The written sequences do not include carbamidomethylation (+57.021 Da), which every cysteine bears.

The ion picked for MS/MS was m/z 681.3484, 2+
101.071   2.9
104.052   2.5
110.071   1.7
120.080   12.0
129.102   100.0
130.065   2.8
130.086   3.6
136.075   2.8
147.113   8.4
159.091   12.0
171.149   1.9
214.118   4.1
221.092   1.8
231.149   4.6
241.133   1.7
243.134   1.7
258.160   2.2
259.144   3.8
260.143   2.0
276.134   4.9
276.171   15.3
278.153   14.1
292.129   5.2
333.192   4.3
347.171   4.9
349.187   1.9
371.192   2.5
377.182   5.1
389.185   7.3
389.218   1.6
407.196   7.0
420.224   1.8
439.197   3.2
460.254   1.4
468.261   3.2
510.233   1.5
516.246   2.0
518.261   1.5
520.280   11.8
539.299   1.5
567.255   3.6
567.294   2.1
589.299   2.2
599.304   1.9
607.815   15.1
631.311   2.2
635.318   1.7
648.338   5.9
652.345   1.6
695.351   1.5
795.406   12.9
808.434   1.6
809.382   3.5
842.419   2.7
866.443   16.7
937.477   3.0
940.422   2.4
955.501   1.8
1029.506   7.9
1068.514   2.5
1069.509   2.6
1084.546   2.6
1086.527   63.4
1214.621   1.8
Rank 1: FKGYAFQIEMK
P(correct): 99%
Other candidates: none close
Modified residues: none | Calculated mass: 1360.6849 Da | Precursor error: -2.0 ppm | Intensity explained: 86% | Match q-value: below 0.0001 | Measured neutral mass: 1360.682 Da | Stretches of unproven order: none
Labelled peaks:
y1 +K	147.113
y2 +M	278.153
y3 +E	407.196
y4 +I	520.280
y5 +Q	648.338
y6 +F	795.406
y7 +A	866.443
y8 +Y	1029.506
y9 +G	1086.527
y10 +K	1214.621
y10++	607.815
b2 +FK	276.171
b3 +G	333.192
b5 +YA	567.294
b7 +FQ	842.419
b8 +I	955.501
b9 +E	1084.546
y1-H2O	129.102
y1-NH3	130.086
y2-H2O	260.143
y3-H2O	389.185
y5-NH3	631.311
y9-H2O	1068.514
y9-NH3	1069.509
b2-H2O	258.160
b2-NH3	259.144
a5	539.299
int. GY	221.092
int. IE	243.134
int. FQ	276.134
int. GYA	292.129
int. AFQ	347.171
int. KGY	349.187
int. QIE	371.192
int. FQI	389.218
int. KGYA	420.224
int. GYAF	439.197
int. AFQI	460.254
int. YAFQ	510.233
int. FQIE	518.261
Imm-Q	101.071
Imm-M	104.052
Imm-F	120.080
Imm-Y	136.075

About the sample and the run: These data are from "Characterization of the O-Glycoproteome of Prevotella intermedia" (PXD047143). The origin of the sample is Prevotella intermedia ATCC 25611 = DSM 20706. Sample details: strain: ATCC 25611. Enzyme: trypsin. Note that the instrument was Orbitrap Fusion Lumos.